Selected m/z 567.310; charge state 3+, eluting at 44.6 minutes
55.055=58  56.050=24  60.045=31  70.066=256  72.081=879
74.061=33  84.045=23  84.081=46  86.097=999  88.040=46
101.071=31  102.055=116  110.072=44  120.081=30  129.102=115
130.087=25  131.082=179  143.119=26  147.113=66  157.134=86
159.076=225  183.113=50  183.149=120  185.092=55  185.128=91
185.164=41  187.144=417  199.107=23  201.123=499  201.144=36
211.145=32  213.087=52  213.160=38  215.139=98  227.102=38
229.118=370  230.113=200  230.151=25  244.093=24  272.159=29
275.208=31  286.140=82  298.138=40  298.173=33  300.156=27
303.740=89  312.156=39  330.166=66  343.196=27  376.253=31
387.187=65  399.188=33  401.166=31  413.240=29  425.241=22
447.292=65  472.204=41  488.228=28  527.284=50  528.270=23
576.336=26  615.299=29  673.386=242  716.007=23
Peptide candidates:
  VETIGDIDALPEATKK [very strong]
PTMs: none
Formula: C74H126N18O27
Calculated mass: 1698.9040 Da
Bonds covered: 9 of 15
Residues the ladder does not order: V1-E2, I4-D6, I7-L10
Fragment assignments: 86.097 (imm. L/I); 72.081 (imm. V); 201.123 (a2); 187.144 (int. TI-CO); 229.118 (b2); 70.066 (imm. P); 673.386 (y6); 183.149 (int. LP-CO); 102.055 (imm. E); 129.102 (y1-H2O); 215.139 (int. TI); 185.128 (int. AL); 157.134 (int. AL-CO); 286.140 (int. IGD); 330.166 (b3); 147.113 (y1); 447.292 (y4); 387.187 (int. TIGD); 527.284 (int. PEATK); 84.081 (imm. K-NH3); 88.040 (imm. D); 298.138 (int. PEA); 312.156 (b3-H2O); 227.102 (int. PE); 74.061 (y1^2+); 399.188 (int. PEAT); 211.145 (int. LP); 401.166 (int. GDID); 376.253 (y3); 275.208 (y2); 413.240 (int. IDAL); 272.159 (int. TIG); 615.299 (b6); 300.156 (int. IDA); 576.336 (y5); 230.151 (int. TK); 130.087 (y1-NH3); 199.107 (int. PE-CO); 84.045 (imm. E-H2O); 425.241 (b4-H2O)

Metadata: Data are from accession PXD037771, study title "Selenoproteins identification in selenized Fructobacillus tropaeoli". This one is from Fructobacillus tropaeoli. Sample details: strain: CRL 2034; material: cell-free extract; medium: MRSf; time: 24 h growth; extract: size-exclusion chromatography selenium peak fraction, trypsin digest. Digested with trypsin. MS/MS on Q Exactive HF, fragmentation by HCD.